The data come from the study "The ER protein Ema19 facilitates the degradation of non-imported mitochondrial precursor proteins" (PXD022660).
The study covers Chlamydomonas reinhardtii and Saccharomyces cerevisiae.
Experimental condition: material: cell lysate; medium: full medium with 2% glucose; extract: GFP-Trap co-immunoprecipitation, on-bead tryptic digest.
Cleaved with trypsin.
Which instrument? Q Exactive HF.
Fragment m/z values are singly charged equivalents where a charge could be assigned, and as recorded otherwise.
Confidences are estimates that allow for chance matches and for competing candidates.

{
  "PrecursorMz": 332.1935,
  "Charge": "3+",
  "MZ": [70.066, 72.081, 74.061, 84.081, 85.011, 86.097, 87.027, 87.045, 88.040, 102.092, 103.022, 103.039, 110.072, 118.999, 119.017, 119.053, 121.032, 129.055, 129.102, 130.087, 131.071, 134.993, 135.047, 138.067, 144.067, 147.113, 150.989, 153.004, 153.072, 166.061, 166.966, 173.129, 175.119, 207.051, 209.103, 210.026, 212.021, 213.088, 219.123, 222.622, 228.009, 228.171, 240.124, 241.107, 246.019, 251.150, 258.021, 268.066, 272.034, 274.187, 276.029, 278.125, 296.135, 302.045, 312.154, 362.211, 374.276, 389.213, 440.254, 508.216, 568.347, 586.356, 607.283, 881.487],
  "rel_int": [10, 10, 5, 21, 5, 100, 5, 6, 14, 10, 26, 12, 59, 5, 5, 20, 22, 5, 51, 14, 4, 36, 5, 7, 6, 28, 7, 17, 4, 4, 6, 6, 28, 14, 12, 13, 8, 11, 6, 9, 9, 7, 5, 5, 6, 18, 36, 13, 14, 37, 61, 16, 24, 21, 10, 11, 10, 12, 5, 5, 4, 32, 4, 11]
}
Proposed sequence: LSAHPDVKK
Assignment confidence: fairly confident, 95%
Also possible: n/a
Elemental formula: C44H75N13O13
Theoretical neutral mass: 993.5607 Da
Precursor error: -2.1 ppm
Explained intensity: 45%
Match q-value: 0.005
Protein: Aldehyde dehydrogenase 5, mitochondrial (ALD5, P40047)
Observed mass: 993.559 Da
Order taken from the database: S2-A3, P5-D6, V7-K8
Peak annotations: 147.113 [y1], 74.061 [y1²⁺], 374.276 [y3], 586.356 [y5], 362.211 [y6²⁺], 881.487 [y8], 129.102 [y1-H2O], 130.087 [y1-NH3], 568.347 [y5-H2O], 389.213 [y7-NH3²⁺], 173.129 [a2], 278.125 [internal SAH-H2O], 296.135 [internal SAH], 312.154 [internal PDV], 440.254 [internal PDVK], 70.066 [immonium P], 72.081 [immonium V], 84.081 [immonium K-NH3], 86.097 [immonium L/I], 88.040 [immonium D], 110.072 [immonium H]